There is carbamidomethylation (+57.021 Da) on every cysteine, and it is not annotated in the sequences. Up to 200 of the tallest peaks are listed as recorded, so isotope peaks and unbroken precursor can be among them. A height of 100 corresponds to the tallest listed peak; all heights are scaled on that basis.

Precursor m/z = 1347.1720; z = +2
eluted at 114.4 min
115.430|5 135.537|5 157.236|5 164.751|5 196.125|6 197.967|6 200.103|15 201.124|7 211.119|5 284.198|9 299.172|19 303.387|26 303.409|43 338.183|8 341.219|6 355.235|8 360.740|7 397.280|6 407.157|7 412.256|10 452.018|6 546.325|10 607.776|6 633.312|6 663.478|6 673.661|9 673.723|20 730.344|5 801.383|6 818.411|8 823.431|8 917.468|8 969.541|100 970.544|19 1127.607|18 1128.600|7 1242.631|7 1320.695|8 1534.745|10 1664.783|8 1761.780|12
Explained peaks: y5+ (546.325), y9+ (969.541), y11+ +GT (1127.607), y12+ +D (1242.631), y14+ +YE (1534.745), b2+ +AQ (200.103), b3+ +V (299.172), b4+ +L (412.256), b7+ +YNE (818.411), b8+ +V (917.468), y2-NH3+ (201.124), b7-NH3+ (801.383), int. QVL (341.219), int. YNE (407.157), y9+ isotope (970.544)
ID: AQVLYNEVIEYEDGTPPTQSQLAK
Posterior probability: 90%
Lower-ranked matches: -
PTMs: none
Formula: C119H185N29O42
Share of listed intensity explained: 51%
Backbone bonds with an ion: 10 of 23
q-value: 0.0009
Peptide ends: one end was not made by the enzyme

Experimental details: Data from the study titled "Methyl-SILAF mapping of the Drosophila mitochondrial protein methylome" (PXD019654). The analysed material came from Drosophila melanogaster. Protease: trypsin. Fragmentation used: HCD.